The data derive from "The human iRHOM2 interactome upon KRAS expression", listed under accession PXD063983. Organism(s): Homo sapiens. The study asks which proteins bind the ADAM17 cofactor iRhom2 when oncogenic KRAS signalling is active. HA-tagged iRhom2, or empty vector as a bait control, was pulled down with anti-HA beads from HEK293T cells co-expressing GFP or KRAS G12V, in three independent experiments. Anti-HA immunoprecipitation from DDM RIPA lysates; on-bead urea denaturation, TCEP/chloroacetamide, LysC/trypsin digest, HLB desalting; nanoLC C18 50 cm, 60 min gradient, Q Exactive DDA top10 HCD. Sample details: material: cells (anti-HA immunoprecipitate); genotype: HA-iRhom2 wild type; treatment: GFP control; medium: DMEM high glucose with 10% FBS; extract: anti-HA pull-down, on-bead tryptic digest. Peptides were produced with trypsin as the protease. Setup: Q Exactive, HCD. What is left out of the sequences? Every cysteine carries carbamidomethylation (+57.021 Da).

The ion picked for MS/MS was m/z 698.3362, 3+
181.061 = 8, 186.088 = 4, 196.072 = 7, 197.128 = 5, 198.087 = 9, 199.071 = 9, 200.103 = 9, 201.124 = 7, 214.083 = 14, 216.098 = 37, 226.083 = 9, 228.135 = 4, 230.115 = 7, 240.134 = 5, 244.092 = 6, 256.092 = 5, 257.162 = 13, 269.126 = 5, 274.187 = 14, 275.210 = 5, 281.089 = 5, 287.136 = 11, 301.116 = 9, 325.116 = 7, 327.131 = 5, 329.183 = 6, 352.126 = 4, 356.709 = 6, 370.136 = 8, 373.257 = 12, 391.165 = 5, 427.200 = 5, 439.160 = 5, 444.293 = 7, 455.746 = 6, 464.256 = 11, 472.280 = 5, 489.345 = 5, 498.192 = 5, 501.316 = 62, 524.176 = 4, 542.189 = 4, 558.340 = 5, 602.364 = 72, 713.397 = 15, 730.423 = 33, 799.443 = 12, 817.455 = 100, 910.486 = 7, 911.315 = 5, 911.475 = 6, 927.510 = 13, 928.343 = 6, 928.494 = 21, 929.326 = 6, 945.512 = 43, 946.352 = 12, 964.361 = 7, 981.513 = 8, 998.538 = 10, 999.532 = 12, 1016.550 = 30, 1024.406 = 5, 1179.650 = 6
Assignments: {"274.187": "y2", "373.257": "y3", "444.293": "y4", "501.316": "y5", "602.364": "y6", "730.423": "y7", "817.455": "y8", "945.512": "y9", "1016.550": "y10", "964.361": "b12", "257.162": "y2-NH3", "713.397": "y7-NH3", "356.709": "y7-H2O++", "799.443": "y8-H2O", "927.510": "y9-H2O", "928.494": "y9-NH3", "464.256": "y9-H2O++", "998.538": "y10-H2O", "999.532": "y10-NH3", "214.083": "b3-H2O", "301.116": "b4-H2O", "946.352": "b12-H2O", "186.088": "int. AN", "198.087": "int. QS-H2O", "200.103": "int. AQ", "201.124": "int. SL", "216.098": "int. QS", "228.135": "int. GAV", "230.115": "int. QT", "269.126": "int. AQS-H2O", "287.136": "int. AQS", "329.183": "int. GSLA"}
Interpretation: GSSSSGANGDGSLAQSQTGAVVR
Confidence: highly likely
Modified residues: none | Elemental formula: C81H137N29O36 | Calculated mass: 2091.9781 Da | Bonds covered: 10 of 22 | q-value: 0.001 | From protein: Lysyl endopeptidase (Q7M135) | Protein positions: 84-106 | Organism: Lysobacter enzymogenes